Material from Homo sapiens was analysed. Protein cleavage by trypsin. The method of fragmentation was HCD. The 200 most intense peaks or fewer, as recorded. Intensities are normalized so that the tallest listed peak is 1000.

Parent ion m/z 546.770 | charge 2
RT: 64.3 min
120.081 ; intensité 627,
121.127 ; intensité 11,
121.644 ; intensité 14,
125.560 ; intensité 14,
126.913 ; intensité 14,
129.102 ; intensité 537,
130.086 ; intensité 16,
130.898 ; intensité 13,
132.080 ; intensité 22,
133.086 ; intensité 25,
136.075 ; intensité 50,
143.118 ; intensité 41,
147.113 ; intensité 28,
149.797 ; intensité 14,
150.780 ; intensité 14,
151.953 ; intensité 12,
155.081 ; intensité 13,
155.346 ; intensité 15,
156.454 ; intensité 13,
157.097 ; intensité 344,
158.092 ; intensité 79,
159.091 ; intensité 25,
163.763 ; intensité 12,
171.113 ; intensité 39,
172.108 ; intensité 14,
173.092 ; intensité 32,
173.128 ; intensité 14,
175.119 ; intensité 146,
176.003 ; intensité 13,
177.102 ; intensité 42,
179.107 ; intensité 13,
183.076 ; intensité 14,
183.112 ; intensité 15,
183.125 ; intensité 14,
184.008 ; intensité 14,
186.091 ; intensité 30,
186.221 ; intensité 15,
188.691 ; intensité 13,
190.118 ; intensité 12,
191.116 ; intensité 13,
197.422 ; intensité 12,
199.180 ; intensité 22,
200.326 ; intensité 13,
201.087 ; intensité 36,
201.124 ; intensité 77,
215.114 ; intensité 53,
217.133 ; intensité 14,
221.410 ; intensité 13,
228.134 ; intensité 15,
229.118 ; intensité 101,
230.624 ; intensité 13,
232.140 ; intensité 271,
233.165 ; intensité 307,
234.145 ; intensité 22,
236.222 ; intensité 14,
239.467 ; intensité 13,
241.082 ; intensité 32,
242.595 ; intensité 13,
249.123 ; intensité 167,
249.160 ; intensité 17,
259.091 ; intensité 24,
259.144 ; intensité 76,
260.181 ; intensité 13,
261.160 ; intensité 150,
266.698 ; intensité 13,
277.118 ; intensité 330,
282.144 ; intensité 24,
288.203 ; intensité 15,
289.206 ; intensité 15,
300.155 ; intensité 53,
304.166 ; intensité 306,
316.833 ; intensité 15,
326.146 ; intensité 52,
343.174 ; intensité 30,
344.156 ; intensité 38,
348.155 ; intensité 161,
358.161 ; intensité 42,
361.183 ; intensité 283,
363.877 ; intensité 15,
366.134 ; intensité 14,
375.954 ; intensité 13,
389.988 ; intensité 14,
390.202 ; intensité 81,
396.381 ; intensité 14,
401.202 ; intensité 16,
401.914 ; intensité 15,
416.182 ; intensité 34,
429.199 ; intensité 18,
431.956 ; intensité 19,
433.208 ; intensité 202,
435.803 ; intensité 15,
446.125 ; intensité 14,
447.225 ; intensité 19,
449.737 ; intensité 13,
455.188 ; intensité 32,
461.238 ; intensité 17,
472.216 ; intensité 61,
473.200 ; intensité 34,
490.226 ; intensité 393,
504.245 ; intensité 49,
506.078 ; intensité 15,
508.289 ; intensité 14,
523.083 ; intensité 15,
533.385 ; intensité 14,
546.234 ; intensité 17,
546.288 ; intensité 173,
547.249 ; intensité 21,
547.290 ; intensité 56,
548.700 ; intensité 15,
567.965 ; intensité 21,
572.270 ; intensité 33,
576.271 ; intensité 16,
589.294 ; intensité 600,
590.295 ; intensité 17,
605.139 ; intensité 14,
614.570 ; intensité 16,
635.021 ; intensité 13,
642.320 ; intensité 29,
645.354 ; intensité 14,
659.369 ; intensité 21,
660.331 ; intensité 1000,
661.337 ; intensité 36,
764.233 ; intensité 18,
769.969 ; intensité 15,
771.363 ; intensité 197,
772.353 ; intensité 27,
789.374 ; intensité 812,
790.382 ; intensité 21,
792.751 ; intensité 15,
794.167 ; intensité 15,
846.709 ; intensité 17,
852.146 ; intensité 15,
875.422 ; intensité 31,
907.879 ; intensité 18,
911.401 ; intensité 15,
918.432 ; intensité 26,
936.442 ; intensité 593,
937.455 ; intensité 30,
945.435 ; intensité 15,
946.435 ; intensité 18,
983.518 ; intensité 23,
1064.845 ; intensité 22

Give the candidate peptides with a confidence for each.
(carb)-LFEAVEEGR
Estimated confidence: 0.99

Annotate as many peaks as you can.
y(1)+ (175.12); y(2)+ (232.14); y(3)+ (361.18); y(4)+ (490.23); y(5)+ (589.29); y(6)+ (660.33); y(7)+ (789.37); y(8)+ (936.44); b(1)+ (157.10); b(2)+ (304.17); b(3)+ (433.21); b(4)+ (504.25); y(1)-NH3+ (158.09); y(2)-NH3+ (215.11); y(3)-H2O+ (343.17); y(3)-NH3+ (344.16); y(4)-H2O+ (472.22); y(4)-NH3+ (473.20); y(5)-NH3+ (572.27); y(6)-H2O+ (642.32); y(7)-H2O+ (771.36); y(7)-NH3+ (772.35); a(1)+ (129.10); internal AV-CO (143.12); internal AV (171.11); internal EA-CO (173.09); internal EA-H2O (183.08); internal EA (201.09); internal VE-CO (201.12); internal VE (229.12); internal EE-H2O (241.08); internal FE-CO (249.12); internal EE (259.09); internal FE (277.12); internal EAV-H2O (282.14); internal EAV (300.16); internal FEA (348.16); internal VEE (358.16); internal EAVE (429.20); internal FEAV (447.23); F immonium (120.08); y(5)+ M+1 (590.30); y(6)+ M+1 (661.34); y(7)+ M+1 (790.38)

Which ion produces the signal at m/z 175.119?
The ion observed at m/z 175.119 is y(1)+. It represents the last residue (R), charge 1+.

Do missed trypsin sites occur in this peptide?
No site was missed.

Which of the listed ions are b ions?
b1, b2, b3 and b4.

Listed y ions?
y1, y2, y3, y4, y5, y6, y7 and y8.